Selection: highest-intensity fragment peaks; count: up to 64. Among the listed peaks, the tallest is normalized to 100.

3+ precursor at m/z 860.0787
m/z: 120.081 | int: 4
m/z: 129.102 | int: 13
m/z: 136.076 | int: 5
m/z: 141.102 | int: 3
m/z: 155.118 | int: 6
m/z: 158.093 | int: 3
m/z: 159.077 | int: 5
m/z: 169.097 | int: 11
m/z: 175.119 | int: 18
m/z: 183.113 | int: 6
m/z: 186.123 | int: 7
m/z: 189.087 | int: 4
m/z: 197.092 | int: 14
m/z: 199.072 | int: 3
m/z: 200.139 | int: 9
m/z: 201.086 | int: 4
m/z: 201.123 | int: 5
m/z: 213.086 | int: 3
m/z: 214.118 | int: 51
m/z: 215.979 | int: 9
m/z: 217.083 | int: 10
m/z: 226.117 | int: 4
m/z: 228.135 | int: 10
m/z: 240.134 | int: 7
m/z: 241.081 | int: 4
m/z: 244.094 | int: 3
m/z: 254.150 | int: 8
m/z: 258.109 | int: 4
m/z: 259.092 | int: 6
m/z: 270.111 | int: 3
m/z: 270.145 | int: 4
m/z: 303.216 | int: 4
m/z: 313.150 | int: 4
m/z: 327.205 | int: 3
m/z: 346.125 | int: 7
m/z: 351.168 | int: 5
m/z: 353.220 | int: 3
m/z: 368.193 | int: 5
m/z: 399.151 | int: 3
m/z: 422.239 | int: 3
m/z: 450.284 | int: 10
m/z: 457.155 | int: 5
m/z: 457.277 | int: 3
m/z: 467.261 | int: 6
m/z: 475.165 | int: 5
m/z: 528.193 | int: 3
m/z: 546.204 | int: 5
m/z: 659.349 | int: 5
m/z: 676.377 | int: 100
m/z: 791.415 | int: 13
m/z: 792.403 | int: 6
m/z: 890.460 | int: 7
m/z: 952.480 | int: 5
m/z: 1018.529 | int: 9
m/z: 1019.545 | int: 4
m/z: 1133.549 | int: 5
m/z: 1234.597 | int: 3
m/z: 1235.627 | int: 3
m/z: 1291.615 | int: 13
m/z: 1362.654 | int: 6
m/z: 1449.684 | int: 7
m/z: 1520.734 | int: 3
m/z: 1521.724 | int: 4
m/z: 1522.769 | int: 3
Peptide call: VNLGTVSEEEASAGTDQVDPEFKR
Match confidence: confident
Modifications: none
Monoisotopic mass: 2577.2195 Da
Precursor error: -2.0 ppm
Intensity explained: 74%
Bond coverage: 15 of 23
Precursor neutral mass: 2577.214 Da
Order not fixed by the main ion series: V1-N2, G4-E10, P20-E21
Fragment assignments: y5 (676.377) | b2 (214.118) | y1 (175.119) | b2-NH3 (197.092) | y6 (791.415) | y11 (1291.615) | int. SE (217.083) | int. NL (228.135) | y3 (450.284) | int. NL-CO (200.139) | y8 (1018.529) | y7 (890.460) | y13 (1449.684) | a2 (186.123) | int. SEE (346.125) | y12 (1362.654) | b5-H2O (467.261) | int. TV-H2O (183.113) | int. EE (259.092) | int. GT (159.077) | int. SEEE (475.165) | y5-NH3 (659.349) | y9 (1133.549) | int. TV (201.123) | int. EE-H2O (241.081) | int. SE-CO (189.087) | immonium F (120.081) | y14 iso1 (1521.724) | int. EA (201.086) | y2 (303.216) | b3 (327.205) | y10 (1234.597) | int. SE-H2O (199.072) | y1-NH3 (158.093) | int. DP (213.086) | int. DQ (244.094) | y14 (1520.734)

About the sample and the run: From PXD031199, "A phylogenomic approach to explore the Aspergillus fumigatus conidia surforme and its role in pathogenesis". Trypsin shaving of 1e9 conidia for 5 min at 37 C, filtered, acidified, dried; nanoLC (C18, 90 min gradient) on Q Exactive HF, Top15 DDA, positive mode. The sample: material: conidial surface peptides (trypsin shaving); medium: potato dextrose agar. Digestion: trypsin. The mass spectrometer was Q Exactive HF.